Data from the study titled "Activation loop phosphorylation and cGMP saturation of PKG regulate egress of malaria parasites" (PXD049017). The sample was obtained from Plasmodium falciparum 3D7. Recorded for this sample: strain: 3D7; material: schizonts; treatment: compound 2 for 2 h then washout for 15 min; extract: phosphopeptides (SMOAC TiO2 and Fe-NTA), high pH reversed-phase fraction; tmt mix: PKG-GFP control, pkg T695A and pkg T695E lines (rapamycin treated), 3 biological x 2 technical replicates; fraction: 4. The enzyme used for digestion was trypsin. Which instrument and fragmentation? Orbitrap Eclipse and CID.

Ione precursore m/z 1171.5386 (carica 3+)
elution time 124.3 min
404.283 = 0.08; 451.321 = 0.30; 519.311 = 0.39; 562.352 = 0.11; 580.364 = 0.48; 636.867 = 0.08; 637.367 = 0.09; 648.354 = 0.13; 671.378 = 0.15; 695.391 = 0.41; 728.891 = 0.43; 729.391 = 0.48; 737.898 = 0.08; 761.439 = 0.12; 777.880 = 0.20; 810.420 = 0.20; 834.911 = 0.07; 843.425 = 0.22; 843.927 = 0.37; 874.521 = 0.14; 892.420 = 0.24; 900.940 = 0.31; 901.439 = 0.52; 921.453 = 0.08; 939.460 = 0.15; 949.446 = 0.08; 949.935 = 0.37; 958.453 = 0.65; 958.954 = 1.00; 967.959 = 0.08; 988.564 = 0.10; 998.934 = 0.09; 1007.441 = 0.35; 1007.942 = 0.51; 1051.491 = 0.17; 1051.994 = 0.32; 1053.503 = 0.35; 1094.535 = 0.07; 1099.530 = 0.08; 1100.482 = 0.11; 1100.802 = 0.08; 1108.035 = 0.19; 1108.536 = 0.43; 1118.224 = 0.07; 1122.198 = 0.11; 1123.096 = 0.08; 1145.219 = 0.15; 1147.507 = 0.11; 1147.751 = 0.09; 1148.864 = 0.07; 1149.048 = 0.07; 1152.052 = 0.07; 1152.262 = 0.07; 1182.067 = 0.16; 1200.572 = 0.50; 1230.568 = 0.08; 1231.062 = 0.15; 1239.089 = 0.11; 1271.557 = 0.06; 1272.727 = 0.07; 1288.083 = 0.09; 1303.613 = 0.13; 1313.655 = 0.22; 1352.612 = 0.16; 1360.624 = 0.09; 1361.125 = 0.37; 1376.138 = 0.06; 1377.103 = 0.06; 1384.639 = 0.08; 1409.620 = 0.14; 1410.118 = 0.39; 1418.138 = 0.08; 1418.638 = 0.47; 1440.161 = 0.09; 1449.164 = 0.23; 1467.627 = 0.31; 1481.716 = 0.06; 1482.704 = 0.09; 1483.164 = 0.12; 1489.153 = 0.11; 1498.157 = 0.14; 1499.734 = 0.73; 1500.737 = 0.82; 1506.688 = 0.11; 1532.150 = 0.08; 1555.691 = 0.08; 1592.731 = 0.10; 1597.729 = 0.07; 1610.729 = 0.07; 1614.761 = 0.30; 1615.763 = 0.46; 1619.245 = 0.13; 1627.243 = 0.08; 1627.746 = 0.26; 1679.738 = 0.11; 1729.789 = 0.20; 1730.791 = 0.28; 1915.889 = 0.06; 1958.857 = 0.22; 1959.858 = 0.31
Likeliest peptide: [TMTpro]-VDEILNRQS[Phospho]DNDDDWIFNEDDEK[TMTpro]
Reliability: near certain
Other candidates: -
PTMs: a TMTpro tag on the N-terminus, phosphorylation on S9 and a TMTpro tag on K23 | Formula: C134[13C]14H225N34[15N]4O58P | Precursor error: +0.7 ppm | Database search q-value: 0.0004 | Stretches of unproven order: R7-Q8, S9-D10, N11-D12
Assignments:
b14-98^2+ iso1	958.954
y9 iso1	1500.737
y9	1499.734
b14-98^2+	958.453
b13-98^2+ iso1	901.439
b14^2+ iso1	1007.942
y7	1200.572
b10-98^2+ iso1	729.391
y2	580.364
y10 iso1	1615.763
b16-98^2+ iso1	1108.536
b10-98^2+	728.891
y3	695.391
b2	519.311
b20^2+ iso1	1410.118
b12-98^2+ iso1	843.927
b13^2+	949.935
b14^2+	1007.441
y6	1053.503
b15-98^2+ iso1	1051.994
y13 iso1	1959.858
b13-98^2+	900.940
y1	451.321
y10	1614.761
y11 iso1	1730.791
b12^2+	892.420
b12-98^2+	843.425
y8	1313.655
y13	1958.857
y11	1729.789
y4	810.420
b10^2+	777.880
b16-98^2+	1108.035
b15-98^2+	1051.491
y5	939.460
b17^2+ iso1	1231.062
b9-98^2+	671.378
b20^2+	1409.620
b5	874.521
b3	648.354
b4	761.439
y21-17^2+	1489.153
y2-18	562.352
b15^2+	1100.482
b6	988.564
b14-17^2+	998.934
b8^2+ iso1	637.367
b20-98^2+	1360.624
y9-17	1482.704
b21-98^2+	1418.138
b8^2+	636.867
b17^2+	1230.568
b1	404.283
y5-18	921.453
y10-17	1597.729
b8	1272.727
y9-18	1481.716
b14-98	1915.889